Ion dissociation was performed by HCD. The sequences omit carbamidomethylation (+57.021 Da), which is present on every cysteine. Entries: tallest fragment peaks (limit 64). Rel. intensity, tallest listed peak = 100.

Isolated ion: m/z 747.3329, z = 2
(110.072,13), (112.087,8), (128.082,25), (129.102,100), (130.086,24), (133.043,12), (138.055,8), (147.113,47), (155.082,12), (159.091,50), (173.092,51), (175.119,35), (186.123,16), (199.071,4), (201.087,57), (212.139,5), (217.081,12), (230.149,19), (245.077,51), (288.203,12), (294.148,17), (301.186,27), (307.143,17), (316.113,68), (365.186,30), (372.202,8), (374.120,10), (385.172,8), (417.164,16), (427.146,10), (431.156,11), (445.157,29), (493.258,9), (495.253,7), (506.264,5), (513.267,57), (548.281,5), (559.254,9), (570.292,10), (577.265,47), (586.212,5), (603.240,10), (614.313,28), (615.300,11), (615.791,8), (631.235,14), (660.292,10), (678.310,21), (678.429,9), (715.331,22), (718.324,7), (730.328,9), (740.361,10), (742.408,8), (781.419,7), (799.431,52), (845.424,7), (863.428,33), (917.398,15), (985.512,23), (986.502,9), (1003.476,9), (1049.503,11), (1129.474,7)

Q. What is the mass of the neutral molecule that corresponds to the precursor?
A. (m/z − 1.00728) × 2 = 1492.651 Da.

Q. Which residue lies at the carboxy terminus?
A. K = lysine.

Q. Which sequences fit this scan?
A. AEDEWGKTPDAM[+15.9949]K
Confidence: 99%

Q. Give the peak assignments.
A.
| m/z | ion |
|---|---|
| 129.102 | y1-H2O |
| 130.086 | y1-NH3 |
| 147.113 | y1 |
| 159.091 | imm. W |
| 173.092 | a2 |
| 186.123 | int. GK |
| 201.087 | b2 |
| 217.081 | int. ED-CO |
| 230.149 | y2-CH4SO |
| 245.077 | int. ED |
| 294.148 | y2 |
| 301.186 | y3-CH4SO |
| 316.113 | b3 |
| 365.186 | y3 |
| 372.202 | int. WGK |
| 374.120 | int. EDE |
| 385.172 | int. TPDA |
| 417.164 | a4 |
| 427.146 | b4-H2O |
| 431.156 | int. DEW |
| 445.157 | b4 |
| 513.267 | y5-CH4SO |
| 559.254 | y5-H2O |
| 577.265 | y5 |
| 603.240 | a5 |
| 614.313 | y6-CH4SO |
| 631.235 | b5 |
| 678.310 | y6 |
| 715.331 | prec-CH4SO^2 |
| 742.408 | y7-CH4SO |
| 799.431 | y8-CH4SO |
| 845.424 | y8-H2O |
| 863.428 | y8 |
| 917.398 | b8 |
| 985.512 | y9-CH4SO |
| 1049.503 | y9 |
| 1129.474 | b10 |

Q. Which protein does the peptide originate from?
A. Ferritin light chain (FTL, P02792), residues 86 to 98.

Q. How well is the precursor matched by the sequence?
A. The error is +0.6 ppm, given a calculated m/z of 747.3325.

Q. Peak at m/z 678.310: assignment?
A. The ion observed at m/z 678.310 is y6. It represents the last 6 residues (TPDAMK), charge 1+.

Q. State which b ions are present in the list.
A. b2, b3, b4, b5, b8 and b10.